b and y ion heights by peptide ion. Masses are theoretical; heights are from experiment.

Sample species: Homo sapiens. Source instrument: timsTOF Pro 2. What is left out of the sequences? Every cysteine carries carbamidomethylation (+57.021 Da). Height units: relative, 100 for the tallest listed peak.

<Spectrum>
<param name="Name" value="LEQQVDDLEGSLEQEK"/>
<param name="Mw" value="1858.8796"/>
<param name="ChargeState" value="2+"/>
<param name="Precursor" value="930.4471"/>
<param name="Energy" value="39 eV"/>
<mass_to_charge>404.214 499.251 533.257 598.320 646.341 733.373 790.394 828.373 919.437 941.457 1032.521 1070.500 1127.521 1147.548 1214.554 1262.575 1489.702</mass_to_charge>
<I>100.0 59.2 98.7 59.2 56.6 61.9 79.0 68.4 15.8 47.4 52.6 61.9 42.1 29.0 81.6 73.7 63.1</I>
<ann>"y3" "b4" "y4" "b5" "y5" "y6" "y7" "b7" "y8" "b8" "y9" "b9" "b10" "y10" "b11" "y11" "y13"</ann>
</Spectrum>

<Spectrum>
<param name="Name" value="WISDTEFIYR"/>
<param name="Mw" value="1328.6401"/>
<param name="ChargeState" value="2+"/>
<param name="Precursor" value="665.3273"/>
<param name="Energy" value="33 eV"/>
<mass_to_charge>300.171 338.182 387.203 451.266 598.335 727.377 732.320 828.425 879.388 943.452 992.472 1030.484 1143.568</mass_to_charge>
<I>21.6 28.7 15.2 17.2 21.1 18.4 8.8 13.5 3.2 17.8 8.5 100.0 14.0</I>
<ann>"b2" "y2" "b3" "y3" "y4" "y5" "b6" "y6" "b7" "y7" "b8" "y8" "y9"</ann>
</Spectrum>

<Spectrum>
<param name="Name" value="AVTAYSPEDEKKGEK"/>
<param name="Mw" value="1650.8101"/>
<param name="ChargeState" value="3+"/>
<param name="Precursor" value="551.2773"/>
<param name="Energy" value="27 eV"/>
<mass_to_charge>333.177 461.272 530.269 573.786 655.317 690.836 718.409 741.360 833.436 1059.532 1146.564</mass_to_charge>
<I>23.7 11.4 23.3 33.9 49.1 17.8 28.0 100.0 12.3 19.9 4.2</I>
<ann>"y3" "y4" "y9²⁺" "y10²⁺" "y11²⁺" "y12²⁺" "y6" "y13²⁺" "y7" "y9" "y10"</ann>
</Spectrum>

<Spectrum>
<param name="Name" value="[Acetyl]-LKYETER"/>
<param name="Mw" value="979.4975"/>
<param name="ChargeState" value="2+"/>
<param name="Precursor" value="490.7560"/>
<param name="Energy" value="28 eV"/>
<mass_to_charge>284.197 405.209 447.260 534.252 576.303 677.350 697.315</mass_to_charge>
<I>5.1 10.0 8.3 41.1 6.3 2.1 100.0</I>
<ann>"b2" "y3" "b3" "y4" "b4" "b5" "y5"</ann>
</Spectrum>

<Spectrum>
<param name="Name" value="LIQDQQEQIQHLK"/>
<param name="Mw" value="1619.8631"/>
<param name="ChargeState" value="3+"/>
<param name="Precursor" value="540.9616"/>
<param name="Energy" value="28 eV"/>
<mass_to_charge>227.175 260.197 355.234 397.256 448.253 470.261 525.314 576.312 598.320 633.826 638.398 681.344 697.855 726.378 737.886 754.397 766.457 855.421 895.500 983.479 1023.558 1151.617 1266.644</mass_to_charge>
<I>36.5 12.0 20.5 63.0 39.5 71.5 80.5 34.5 26.5 100.0 22.5 31.5 61.5 14.0 26.5 32.0 56.5 39.5 73.5 39.0 43.0 24.0 6.5</I>
<ann>"b2" "y2" "b3" "y3" "y7²⁺" "b4" "y4" "y9²⁺" "b5" "y10²⁺" "y5" "b11²⁺" "y11²⁺" "b6" "b12²⁺" "y12²⁺" "y6" "b7" "y7" "b8" "y8" "y9" "y10"</ann>
</Spectrum>

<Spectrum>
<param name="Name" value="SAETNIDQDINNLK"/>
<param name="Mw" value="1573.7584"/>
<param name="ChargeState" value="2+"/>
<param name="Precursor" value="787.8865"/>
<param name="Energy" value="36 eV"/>
<mass_to_charge>260.197 288.119 374.240 389.167 488.283 503.210 601.367 616.294 716.394 731.321 844.452 859.379 959.479 974.406 1072.563 1087.490 1186.606 1201.533 1287.654 1315.576 1416.697 1428.660</mass_to_charge>
<I>38.7 34.3 24.9 33.2 50.8 34.8 36.5 78.5 70.2 37.0 38.1 45.3 100.0 5.5 78.5 24.3 27.1 13.3 21.5 43.1 19.3 14.4</I>
<ann>"y2" "b3" "y3" "b4" "y4" "b5" "y5" "b6" "y6" "b7" "y7" "b8" "y8" "b9" "y9" "b10" "y10" "b11" "y11" "b12" "y12" "b13"</ann>
</Spectrum>

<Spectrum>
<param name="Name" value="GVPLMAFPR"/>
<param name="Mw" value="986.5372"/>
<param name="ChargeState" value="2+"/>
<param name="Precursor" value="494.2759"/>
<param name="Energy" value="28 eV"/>
<mass_to_charge>254.150 419.240 490.277 498.274 569.312 621.318 734.402 813.433 831.455</mass_to_charge>
<I>5.0 6.3 35.3 7.5 15.2 100.0 57.4 16.1 51.3</I>
<ann>"b3" "y3" "y4" "b5" "b6" "y5" "y6" "b8" "y7"</ann>
</Spectrum>

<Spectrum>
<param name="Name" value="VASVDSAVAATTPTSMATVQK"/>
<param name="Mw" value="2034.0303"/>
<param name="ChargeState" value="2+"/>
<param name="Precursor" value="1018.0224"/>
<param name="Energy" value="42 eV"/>
<mass_to_charge>258.145 374.240 472.240 546.325 559.272 630.309 729.378 764.397 800.415 865.445 871.452 962.498 972.500 1063.545 1073.547 1164.593 1235.630 1271.648 1306.667 1476.773</mass_to_charge>
<I>35.5 19.8 18.2 31.4 28.9 35.5 62.8 17.4 27.3 19.0 54.5 100.0 42.1 41.3 43.8 34.7 70.3 10.7 22.3 9.1</I>
<ann>"b3" "y3" "b5" "y5" "b6" "b7" "b8" "y7" "b9" "y8" "b10" "y9" "b11" "y10" "b12" "y11" "y12" "b14" "y13" "y15"</ann>
</Spectrum>

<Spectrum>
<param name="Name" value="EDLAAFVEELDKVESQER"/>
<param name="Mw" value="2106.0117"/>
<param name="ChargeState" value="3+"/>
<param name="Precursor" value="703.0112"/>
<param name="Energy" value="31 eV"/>
<mass_to_charge>245.077 429.198 648.295 681.331 730.865 747.363 804.399 839.918 875.458 990.485 1232.612 1361.654</mass_to_charge>
<I>53.6 21.6 44.8 46.4 100.0 32.0 76.8 33.6 24.0 39.2 48.8 16.0</I>
<ann>"b2" "b4" "y5" "y11²⁺" "y12²⁺" "y6" "y13²⁺" "y14²⁺" "y7" "y8" "y10" "y11"</ann>
</Spectrum>

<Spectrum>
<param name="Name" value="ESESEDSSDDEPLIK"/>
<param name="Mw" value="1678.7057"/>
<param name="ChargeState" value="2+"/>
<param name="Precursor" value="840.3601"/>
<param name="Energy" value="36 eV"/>
<mass_to_charge>217.082 470.334 599.376 714.403 764.258 829.430 916.462 1003.494 1118.521 1247.564</mass_to_charge>
<I>100.0 55.4 74.7 85.5 30.1 25.3 48.2 55.4 48.2 67.5</I>
<ann>"b2" "y4" "y5" "y6" "b7" "y7" "y8" "y9" "y10" "y11"</ann>
</Spectrum>

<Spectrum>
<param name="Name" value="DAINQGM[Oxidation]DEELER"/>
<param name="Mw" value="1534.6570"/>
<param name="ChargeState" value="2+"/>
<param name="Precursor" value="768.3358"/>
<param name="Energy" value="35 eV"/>
<mass_to_charge>300.155 304.162 414.198 417.246 542.257 546.288 599.278 675.331 746.314 790.358 861.341 937.393 990.383 994.415 1119.426 1122.473 1232.510 1236.516 1361.553</mass_to_charge>
<I>21.4 25.0 43.3 34.1 38.9 43.7 23.0 4.0 18.2 73.0 46.4 27.0 11.5 100.0 4.0 33.7 15.5 33.7 18.2</I>
<ann>"b3" "y2" "b4" "y3" "b5" "y4" "b6" "y5" "b7" "y6" "b8" "y7" "b9" "y8" "b10" "y9" "b11" "y10" "b12"</ann>
</Spectrum>